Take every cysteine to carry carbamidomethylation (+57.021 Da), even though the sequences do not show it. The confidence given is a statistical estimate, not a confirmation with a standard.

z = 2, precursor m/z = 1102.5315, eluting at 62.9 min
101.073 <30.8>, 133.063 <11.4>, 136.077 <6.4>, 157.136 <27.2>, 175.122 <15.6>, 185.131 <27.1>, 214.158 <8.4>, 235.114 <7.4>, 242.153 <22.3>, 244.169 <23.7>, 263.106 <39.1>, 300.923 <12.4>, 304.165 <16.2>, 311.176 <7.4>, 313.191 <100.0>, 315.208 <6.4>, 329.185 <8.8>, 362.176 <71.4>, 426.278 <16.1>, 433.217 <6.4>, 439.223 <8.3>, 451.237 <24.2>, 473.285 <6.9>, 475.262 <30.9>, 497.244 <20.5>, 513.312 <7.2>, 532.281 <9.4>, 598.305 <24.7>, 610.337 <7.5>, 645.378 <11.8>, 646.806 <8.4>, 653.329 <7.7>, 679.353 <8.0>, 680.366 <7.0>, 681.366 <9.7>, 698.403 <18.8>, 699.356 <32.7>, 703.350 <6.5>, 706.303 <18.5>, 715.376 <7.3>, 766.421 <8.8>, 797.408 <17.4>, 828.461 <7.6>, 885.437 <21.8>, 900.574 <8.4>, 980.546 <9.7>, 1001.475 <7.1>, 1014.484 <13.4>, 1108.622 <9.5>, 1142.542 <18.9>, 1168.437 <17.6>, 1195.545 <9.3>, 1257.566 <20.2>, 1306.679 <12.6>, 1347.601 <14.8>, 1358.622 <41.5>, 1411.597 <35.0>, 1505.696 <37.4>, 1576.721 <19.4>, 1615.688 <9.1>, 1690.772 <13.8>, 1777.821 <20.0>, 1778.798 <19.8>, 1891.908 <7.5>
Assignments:
- y1 +R, 175.122
- y2 +E, 304.165
- y3 +F, 451.237
- y4 +F, 598.305
- y5 +T, 699.356
- y6 +W, 885.437
- y7 +E, 1014.484
- y8 +Q, 1142.542
- y9 +D, 1257.566
- y10 +T, 1358.622
- y11 +F, 1505.696
- y12 +A, 1576.721
- y13 +N, 1690.772
- y14 +S, 1777.821
- b2 +AI, 185.131
- b3 +Q, 313.191
- b4 +L, 426.278
- b5 +S, 513.312
- y16-NH3++, 1001.475
- b7-NH3, 681.366
- a2, 157.136
- IQ-CO internal, 214.158
- IQ internal, 242.153
- QLS-H2O internal, 311.176
- QLS internal, 329.185
- immonium Q, 101.073
Sequence: AIQLSNAFTDQEWTFFER picked at isotope +1
Estimated confidence: leaning, 75%
Competing matches: AIQLSN[Deamidated]AFTDQEWTFFER [doubtful, 10%]
Source protein: 2,3-bisphosphoglycerate-independent phosphoglycerate mutase (gpmI, A0A2R7ZYQ7) | Protein positions: 264-281 | Organism: Carnobacterium divergens

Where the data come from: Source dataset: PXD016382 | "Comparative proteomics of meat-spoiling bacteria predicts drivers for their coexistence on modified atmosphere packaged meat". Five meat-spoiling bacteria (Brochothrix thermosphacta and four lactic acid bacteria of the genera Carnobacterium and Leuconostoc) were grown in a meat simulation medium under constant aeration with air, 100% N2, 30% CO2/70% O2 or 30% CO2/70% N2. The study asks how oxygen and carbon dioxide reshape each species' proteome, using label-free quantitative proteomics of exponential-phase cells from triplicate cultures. Proteolysis: trypsin. For these measurements the instrument was Q Exactive HF-X and fragmentation was done by HCD.